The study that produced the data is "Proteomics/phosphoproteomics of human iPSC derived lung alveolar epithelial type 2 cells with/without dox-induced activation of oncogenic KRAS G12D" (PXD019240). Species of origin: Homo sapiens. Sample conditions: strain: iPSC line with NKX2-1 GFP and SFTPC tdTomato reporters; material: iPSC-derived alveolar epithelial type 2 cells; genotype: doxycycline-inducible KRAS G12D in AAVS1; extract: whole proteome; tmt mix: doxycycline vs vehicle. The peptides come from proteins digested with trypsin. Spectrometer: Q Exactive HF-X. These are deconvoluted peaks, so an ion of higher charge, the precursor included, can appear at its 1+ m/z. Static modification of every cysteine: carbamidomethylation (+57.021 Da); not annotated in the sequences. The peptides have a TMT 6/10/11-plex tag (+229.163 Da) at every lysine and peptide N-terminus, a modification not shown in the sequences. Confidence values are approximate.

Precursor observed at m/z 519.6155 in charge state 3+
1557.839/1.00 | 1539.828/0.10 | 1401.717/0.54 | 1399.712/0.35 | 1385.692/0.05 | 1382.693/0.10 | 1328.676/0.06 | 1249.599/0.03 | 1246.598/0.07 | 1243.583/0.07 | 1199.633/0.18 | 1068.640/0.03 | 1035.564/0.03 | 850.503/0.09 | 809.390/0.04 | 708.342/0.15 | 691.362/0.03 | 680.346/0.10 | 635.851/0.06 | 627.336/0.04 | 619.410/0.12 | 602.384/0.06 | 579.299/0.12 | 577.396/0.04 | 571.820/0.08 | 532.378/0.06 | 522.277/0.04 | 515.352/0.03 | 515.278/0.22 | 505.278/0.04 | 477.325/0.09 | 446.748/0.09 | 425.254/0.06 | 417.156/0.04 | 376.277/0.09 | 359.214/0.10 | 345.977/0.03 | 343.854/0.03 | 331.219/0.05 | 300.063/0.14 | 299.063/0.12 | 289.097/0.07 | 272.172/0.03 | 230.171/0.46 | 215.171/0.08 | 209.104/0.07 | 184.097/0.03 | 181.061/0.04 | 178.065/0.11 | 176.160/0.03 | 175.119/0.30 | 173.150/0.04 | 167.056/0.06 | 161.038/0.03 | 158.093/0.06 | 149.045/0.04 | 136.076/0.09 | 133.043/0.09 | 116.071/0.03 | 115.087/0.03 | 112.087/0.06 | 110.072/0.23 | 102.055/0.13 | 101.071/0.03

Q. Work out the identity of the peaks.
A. y1 +R 175.119, y2 +K 532.378, y3 +S 619.410, y5²⁺ +TE 425.254, y7 +GE 1035.564, b1 +E 359.214, b2 +Y 522.277, b3 +G 579.299, b4 +E 708.342, b5 +T 809.390, y1-NH3 158.093, y2-NH3 515.352, y3-NH3 602.384, a1 331.219, a4 680.346, imm(E) 102.055, imm(R-NH3) 112.087, imm(Y) 136.076, whole tag 230.171

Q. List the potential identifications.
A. EYGETESKR 99%

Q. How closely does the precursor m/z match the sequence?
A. Using the theoretical m/z of 519.6155, one obtains an error of -0.1 ppm.

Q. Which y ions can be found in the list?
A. y1, y2, y3, y5 and y7.

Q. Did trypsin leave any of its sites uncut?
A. Yes, 1: after K8.

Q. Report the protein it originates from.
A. Supervillin (SVIL, O95425), residues 946 to 954.